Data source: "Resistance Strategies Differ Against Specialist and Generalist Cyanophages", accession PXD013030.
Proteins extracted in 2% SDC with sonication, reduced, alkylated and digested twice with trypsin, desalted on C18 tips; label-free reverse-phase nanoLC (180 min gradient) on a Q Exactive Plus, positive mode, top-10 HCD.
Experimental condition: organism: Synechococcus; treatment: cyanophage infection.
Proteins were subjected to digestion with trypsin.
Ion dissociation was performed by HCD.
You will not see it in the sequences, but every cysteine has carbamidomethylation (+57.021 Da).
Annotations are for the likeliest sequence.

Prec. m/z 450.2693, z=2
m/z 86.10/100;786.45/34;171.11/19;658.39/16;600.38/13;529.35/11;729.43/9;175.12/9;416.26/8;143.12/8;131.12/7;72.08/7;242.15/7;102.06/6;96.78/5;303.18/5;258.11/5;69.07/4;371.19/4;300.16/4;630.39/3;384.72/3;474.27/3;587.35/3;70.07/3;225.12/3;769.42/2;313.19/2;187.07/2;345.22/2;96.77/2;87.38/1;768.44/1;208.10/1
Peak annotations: none
Call: no reliable match